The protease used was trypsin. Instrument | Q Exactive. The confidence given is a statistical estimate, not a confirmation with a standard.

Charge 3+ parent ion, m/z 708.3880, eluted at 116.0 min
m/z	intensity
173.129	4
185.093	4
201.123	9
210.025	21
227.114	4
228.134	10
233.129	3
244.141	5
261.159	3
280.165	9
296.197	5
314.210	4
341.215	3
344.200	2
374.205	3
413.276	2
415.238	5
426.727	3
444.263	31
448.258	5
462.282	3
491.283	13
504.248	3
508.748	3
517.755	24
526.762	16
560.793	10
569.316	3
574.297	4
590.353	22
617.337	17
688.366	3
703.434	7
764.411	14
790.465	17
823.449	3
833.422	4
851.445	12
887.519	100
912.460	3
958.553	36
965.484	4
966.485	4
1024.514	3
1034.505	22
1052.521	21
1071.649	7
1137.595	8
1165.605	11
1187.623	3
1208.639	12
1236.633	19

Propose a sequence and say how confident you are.
SRPYLFSNSLAPSIVGSSIK (0.99)

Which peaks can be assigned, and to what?
491.283,y5
590.353,y6 +V
703.434,y7 +I
790.465,y8 +S
887.519,y9 +P
444.263,y9++
958.553,y10 +A
1071.649,y11 +L
244.141,b2 +SR
504.248,b4 +PY
617.337,b5 +L
764.411,b6 +F
851.445,b7 +S
965.484,b8 +N
1052.521,b9 +S
526.762,b9++
1165.605,b10 +L
1236.633,b11 +A
227.114,b2-NH3
833.422,b7-H2O
1034.505,b9-H2O
517.755,b9-H2O++
574.297,b10-H2O++
823.449,a7
1024.514,a9
1208.639,a11
173.129,int. SL-CO
185.093,int. PS
201.123,int. SL
261.159,int. LF
374.205,int. PYL
966.485,b8 iso1

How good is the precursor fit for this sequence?
Against the calculated m/z of 708.3880, the error is 0.0 ppm.